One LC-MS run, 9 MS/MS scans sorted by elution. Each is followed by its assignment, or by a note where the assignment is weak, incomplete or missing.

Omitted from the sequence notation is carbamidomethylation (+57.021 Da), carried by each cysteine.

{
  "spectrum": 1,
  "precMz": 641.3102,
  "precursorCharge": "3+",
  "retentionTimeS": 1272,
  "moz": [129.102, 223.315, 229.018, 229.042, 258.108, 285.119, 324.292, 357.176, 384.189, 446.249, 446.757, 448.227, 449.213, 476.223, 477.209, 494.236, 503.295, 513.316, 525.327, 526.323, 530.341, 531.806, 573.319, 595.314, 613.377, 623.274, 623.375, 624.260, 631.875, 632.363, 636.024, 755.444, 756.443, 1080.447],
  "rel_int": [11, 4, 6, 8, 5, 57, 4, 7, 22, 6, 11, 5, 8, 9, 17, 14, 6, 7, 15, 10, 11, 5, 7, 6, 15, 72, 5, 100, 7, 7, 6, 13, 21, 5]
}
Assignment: KIVGHLDELGM(+15.99)GSAFCTA
Reliability: 35%
Runners-up: none found
Peaks accounted for: 446.757 = b8 2+ | 503.295 = b9 2+ | 531.806 = b10 2+

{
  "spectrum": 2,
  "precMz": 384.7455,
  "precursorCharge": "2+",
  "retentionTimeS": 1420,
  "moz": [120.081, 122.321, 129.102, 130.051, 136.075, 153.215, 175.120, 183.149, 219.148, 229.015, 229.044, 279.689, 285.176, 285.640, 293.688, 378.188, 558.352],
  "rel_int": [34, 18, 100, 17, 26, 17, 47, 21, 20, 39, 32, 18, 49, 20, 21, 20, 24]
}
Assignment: PLGLGRR
Reliability: 40%
Runners-up: none found
Peaks accounted for: 175.120 = y1 | 558.352 = y5 | 183.149 = a2

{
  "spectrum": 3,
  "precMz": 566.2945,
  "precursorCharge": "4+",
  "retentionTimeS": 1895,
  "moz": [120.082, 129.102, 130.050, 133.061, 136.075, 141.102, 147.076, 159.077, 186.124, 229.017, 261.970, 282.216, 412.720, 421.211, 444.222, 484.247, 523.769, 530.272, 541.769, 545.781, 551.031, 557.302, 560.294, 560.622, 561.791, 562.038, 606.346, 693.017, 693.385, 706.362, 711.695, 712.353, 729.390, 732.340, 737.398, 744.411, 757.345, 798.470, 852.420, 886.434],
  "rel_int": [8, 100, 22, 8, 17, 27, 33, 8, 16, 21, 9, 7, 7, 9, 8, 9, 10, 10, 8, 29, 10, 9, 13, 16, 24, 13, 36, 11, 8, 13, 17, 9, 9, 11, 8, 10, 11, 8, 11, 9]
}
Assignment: unidentified

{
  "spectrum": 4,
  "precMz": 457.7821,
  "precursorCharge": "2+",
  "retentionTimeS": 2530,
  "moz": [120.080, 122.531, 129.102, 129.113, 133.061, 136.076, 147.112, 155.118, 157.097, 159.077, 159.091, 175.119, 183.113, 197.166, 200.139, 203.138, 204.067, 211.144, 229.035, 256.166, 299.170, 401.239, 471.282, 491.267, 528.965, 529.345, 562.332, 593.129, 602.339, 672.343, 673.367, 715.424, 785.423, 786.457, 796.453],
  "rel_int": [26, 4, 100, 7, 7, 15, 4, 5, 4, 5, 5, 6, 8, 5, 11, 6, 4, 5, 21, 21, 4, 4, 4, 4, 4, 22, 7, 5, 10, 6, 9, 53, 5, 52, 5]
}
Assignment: no confident match

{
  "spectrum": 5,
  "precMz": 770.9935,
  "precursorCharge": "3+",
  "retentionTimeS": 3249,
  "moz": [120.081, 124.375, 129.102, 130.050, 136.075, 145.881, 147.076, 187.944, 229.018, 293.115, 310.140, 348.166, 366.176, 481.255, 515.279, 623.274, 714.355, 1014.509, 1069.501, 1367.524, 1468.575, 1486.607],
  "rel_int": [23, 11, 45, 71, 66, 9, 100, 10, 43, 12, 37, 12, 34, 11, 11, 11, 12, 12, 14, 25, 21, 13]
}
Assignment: unknown

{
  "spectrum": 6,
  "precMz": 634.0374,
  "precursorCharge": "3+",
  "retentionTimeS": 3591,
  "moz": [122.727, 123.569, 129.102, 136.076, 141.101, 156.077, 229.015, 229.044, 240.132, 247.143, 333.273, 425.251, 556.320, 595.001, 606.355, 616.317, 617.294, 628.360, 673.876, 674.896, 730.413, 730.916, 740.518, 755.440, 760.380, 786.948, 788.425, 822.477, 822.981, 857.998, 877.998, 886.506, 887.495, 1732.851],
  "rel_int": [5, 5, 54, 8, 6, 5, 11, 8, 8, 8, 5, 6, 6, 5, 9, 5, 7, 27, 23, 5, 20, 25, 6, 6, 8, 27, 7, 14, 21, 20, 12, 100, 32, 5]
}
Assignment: KGAALITAVGVRLRTEASS
Reliability: 90%
Runners-up: none found
PTMs: none | Elemental formula: C81H146N26O26 | Error: +0.1 ppm | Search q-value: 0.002 | Residues whose order the peaks leave open: T7-S19
Peaks accounted for: 886.506 = y18 2+ | 628.360 = p-NH3 3+ | 786.948 = y15 2+ | 730.916 = y14 2+ M+1 | 673.876 = y13 2+ | 822.981 = y16 2+ M+1 | 857.998 = y17 2+ | 730.413 = y14 2+ | 822.477 = y16 2+ | 877.998 = y18-NH3 2+ | 240.132 = b3-NH3

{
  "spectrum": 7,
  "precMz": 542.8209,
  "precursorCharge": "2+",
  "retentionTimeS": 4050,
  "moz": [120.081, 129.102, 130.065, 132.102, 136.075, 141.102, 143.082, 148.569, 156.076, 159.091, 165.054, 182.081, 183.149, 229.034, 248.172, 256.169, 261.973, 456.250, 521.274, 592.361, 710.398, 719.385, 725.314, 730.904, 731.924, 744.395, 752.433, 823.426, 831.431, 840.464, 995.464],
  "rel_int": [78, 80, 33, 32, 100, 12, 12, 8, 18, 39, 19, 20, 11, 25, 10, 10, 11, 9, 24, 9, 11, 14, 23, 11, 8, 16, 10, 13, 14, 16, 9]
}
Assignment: unknown

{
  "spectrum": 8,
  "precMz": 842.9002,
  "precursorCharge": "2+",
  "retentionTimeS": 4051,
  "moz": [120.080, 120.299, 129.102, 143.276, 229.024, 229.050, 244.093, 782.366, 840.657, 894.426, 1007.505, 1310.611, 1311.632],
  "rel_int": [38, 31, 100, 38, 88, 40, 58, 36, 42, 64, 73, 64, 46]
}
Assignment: KALSDSYELSTDLQD
Reliability: 60%
Runners-up: none found
Peaks accounted for: 1007.505 = b9 | 894.426 = b8 | 1310.611 = b12 | 244.093 = y2-H2O

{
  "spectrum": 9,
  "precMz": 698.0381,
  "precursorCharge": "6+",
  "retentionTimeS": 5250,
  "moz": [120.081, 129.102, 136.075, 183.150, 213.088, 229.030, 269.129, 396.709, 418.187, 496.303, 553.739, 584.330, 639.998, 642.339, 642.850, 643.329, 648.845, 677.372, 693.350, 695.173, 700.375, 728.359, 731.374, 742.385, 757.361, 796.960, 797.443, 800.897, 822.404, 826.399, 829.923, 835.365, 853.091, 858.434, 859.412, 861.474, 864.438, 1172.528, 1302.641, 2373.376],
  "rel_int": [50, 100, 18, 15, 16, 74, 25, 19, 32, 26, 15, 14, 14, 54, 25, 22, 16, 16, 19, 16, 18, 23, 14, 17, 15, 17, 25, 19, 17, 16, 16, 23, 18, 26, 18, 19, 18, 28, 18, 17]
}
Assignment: unidentified

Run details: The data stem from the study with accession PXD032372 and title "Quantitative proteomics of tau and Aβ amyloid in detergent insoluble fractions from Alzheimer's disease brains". The material is from Homo sapiens. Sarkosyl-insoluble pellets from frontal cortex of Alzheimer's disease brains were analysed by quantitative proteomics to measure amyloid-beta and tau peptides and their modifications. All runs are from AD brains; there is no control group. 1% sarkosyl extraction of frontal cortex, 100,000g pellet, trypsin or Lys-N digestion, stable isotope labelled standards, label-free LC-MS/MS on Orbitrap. Sample details: material: frontal cortex; clinical group: Alzheimer's disease. The enzyme used for digestion was Lys-N. Peptides were fragmented with HCD and the spectra were recorded on Orbitrap Eclipse.